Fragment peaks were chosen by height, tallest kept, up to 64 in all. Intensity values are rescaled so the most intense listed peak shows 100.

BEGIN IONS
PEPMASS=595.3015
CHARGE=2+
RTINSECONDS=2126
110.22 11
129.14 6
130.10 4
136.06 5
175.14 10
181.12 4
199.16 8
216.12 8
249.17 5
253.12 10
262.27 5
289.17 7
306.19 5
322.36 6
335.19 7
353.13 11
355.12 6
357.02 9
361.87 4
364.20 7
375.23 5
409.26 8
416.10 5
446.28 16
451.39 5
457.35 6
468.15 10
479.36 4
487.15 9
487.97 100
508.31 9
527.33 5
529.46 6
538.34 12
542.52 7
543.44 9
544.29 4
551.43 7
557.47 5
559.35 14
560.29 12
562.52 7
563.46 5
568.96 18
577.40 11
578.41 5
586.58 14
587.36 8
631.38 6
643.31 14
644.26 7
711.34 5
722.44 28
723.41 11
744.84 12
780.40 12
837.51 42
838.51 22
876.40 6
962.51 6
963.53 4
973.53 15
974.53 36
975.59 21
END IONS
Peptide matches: {"SQHDYIALSR": "99%"}
Calculated monoisotopic mass: 1188.5887 Da; Error: -0.2 ppm; Share of listed intensity explained: 57%; Precursor neutral mass: 1188.588 Da; Order not fixed by the main ion series: S1-Q2
Interpreted peaks:
  175.14 y1
  262.27 y2
  375.23 y3
  446.28 y4
  559.35 y5
  722.44 y6
  361.87 y6 2+
  837.51 y7
  974.53 y8
  487.97 y8 2+
  216.12 b2
  353.13 b3
  468.15 b4
  631.38 b5
  508.31 b9 2+
  199.16 b2-NH3
  335.19 b3-H2O
  586.58 p-H2O 2+
  110.22 Imm-H
  136.06 Imm-Y
  723.41 y6 13C
  838.51 y7 13C
  975.59 y8 13C

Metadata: The protein sample was treated with trypsin for digestion. The spectra come from Orbitrap Fusion, and fragmentation was by HCD. Fragments were measured at unit resolution, so match them within 0.5 m/z.